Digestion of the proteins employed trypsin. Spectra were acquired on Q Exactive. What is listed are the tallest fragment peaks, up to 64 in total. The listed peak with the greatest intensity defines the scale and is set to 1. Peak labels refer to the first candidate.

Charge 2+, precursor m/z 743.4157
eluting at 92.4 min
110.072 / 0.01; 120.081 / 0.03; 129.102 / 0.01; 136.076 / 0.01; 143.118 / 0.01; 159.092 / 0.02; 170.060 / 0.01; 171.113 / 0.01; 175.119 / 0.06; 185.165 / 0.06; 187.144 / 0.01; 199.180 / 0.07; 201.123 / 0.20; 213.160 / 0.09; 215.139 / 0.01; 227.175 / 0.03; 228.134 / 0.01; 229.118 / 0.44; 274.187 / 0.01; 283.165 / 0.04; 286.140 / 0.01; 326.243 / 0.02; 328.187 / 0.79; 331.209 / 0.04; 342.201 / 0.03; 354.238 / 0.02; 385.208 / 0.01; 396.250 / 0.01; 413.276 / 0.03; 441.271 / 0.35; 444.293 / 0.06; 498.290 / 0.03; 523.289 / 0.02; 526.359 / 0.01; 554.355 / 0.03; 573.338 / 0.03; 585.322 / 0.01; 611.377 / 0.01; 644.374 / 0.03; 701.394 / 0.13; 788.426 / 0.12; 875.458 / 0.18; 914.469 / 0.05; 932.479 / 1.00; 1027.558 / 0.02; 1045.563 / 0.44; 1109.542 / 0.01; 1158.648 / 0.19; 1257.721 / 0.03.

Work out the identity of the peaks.
int IG-28 = 143.118, int IG = 171.113, y(1) = 175.119, int IV-28 = 185.165, int LI-28 = 199.180, a(2) = 201.123, int IV = 213.160, int LI = 227.175, b(2) = 229.118, y(2) = 274.187, int IVL = 326.243, b(3) = 328.187, y(3) = 331.209, a(4) = 413.276, b(4) = 441.271, y(4) = 444.293, y(11)^2+ = 523.289, a(5) = 526.359, b(5) = 554.355, y(5) = 573.338, b(6) = 611.377, y(6) = 644.374, y(7) = 701.394, y(8) = 788.426, y(9) = 875.458, y(10)-18 = 914.469, y(10) = 932.479, y(11)-18 = 1027.558, y(11) = 1045.563, y(12) = 1158.648, y(13) = 1257.721

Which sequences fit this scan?
1. DIVLIGSSGAELGVR (confident, 99%)